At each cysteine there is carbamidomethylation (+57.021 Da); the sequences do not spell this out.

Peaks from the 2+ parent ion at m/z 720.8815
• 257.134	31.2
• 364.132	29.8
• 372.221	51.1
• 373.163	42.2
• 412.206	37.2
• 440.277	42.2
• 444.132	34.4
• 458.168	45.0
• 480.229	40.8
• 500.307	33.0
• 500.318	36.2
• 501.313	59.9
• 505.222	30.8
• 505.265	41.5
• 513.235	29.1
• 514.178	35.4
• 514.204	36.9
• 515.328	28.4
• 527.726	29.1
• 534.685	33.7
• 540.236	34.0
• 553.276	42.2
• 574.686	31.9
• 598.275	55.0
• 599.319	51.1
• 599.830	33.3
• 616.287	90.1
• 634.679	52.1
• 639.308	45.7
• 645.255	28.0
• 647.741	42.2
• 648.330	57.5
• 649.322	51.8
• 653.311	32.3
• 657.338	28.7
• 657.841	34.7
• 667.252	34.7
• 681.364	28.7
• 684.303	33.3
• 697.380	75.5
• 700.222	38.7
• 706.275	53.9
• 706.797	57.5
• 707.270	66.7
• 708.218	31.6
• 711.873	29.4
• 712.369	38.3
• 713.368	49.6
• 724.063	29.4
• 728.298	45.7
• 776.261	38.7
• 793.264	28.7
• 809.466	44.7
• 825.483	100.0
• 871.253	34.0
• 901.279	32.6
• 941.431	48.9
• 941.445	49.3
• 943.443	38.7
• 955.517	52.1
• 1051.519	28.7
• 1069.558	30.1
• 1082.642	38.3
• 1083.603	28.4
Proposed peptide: KDDKEPLDKPQK
Reliability: 90%
Modified residues: none | Chemical formula: C62H105N17O22 | Theoretical neutral mass: 1439.7620 Da | Bond coverage: 4 of 11 | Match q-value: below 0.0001 | Precursor neutral mass: 1439.748 Da | Order taken from the database: K1-D2, D3-E5, P6-D8, P10-K12
Ions assigned:
• 257.134	31.2 none
• 364.132	29.8 none
• 372.221	51.1 y3
• 373.163	42.2 none
• 412.206	37.2 none
• 440.277	42.2 none
• 444.132	34.4 none
• 458.168	45.0 none
• 480.229	40.8 none
• 500.307	33.0 none
• 500.318	36.2 y4
• 501.313	59.9 none
• 505.222	30.8 none
• 505.265	41.5 none
• 513.235	29.1 none
• 514.178	35.4 none
• 514.204	36.9 none
• 515.328	28.4 none
• 527.726	29.1 none
• 534.685	33.7 none
• 540.236	34.0 none
• 553.276	42.2 none
• 574.686	31.9 none
• 598.275	55.0 b5-H2O
• 599.319	51.1 y10++
• 599.830	33.3 none
• 616.287	90.1 b5
• 634.679	52.1 none
• 639.308	45.7 b11-NH3++
• 645.255	28.0 none
• 647.741	42.2 none
• 648.330	57.5 y11-NH3++
• 649.322	51.8 none
• 653.311	32.3 none
• 657.338	28.7 none
• 657.841	34.7 none
• 667.252	34.7 none
• 681.364	28.7 none
• 684.303	33.3 none
• 697.380	75.5 none
• 700.222	38.7 none
• 706.275	53.9 none
• 706.797	57.5 none
• 707.270	66.7 none
• 708.218	31.6 none
• 711.873	29.4 precursor-H2O++
• 712.369	38.3 precursor-NH3++
• 713.368	49.6 none
• 724.063	29.4 none
• 728.298	45.7 none
• 776.261	38.7 none
• 793.264	28.7 none
• 809.466	44.7 none
• 825.483	100.0 y7
• 871.253	34.0 none
• 901.279	32.6 none
• 941.431	48.9 none
• 941.445	49.3 b8
• 943.443	38.7 none
• 955.517	52.1 none
• 1051.519	28.7 b9-H2O
• 1069.558	30.1 b9
• 1082.642	38.3 none
• 1083.603	28.4 none

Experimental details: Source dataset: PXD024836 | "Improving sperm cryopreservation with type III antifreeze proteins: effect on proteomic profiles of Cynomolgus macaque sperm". Digestion protease: trypsin. Acquired on timsTOF Pro.